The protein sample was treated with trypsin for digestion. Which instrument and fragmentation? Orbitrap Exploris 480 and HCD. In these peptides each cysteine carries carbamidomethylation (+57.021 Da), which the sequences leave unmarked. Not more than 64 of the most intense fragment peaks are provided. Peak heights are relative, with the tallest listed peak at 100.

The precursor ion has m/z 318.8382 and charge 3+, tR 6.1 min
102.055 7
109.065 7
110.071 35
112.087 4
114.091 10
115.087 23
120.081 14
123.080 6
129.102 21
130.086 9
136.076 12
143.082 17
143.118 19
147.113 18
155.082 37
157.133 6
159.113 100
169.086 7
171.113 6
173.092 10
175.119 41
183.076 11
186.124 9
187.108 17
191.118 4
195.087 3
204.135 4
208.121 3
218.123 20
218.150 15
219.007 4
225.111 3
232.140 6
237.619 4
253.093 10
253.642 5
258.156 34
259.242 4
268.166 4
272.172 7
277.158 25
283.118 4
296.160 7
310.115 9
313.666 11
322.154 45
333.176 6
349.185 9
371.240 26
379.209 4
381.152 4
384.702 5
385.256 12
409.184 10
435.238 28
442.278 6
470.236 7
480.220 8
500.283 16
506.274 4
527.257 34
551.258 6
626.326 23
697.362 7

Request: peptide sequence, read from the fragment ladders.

A neutral mass of 953.493 Da follows from the precursor at m/z 318.8382 with charge 3+.

We read the y series from the C-terminus, starting from water plus a proton (19.018):
y1 147.113: +128.095 = K
y2 218.150: +71.037 = A
y3 333.176: +115.026 = D
y4 470.236: +137.060 = H
y5 527.257: +57.021 = G
y6 626.326: +99.069 = V
y7 697.362: +71.036 = A
Subtract the last y ion from the whole peptide (MH+): 257.14 = maybe E + K, or R + T; order not shown

Combined: [257.14 Da]AVGHDAK. These steps give only the mass of each gap.

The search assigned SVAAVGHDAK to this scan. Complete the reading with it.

- SVA: calculated 257.138, observed 257.14
Total: 953.493 Da calculated, 953.493 Da from the precursor.

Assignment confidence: almost certain, 99%
Identified fragments: 110.07 is imm. H | 129.10 is y1-H2O+ | 130.09 is y1-NH3+ | 147.11 is y1+ | 159.11 is a2+ | 187.11 is b2+ | 218.15 is y2+ | 310.12 is int(GHD) | 313.67 is y6++ | 333.18 is y3+ | 349.19 is y7++ | 381.15 is int(GHDA) | 384.70 is y8++ | 409.18 is int(VGHD) | 470.24 is y4+ | 527.26 is y5+ | 626.33 is y6+ | 697.36 is y7+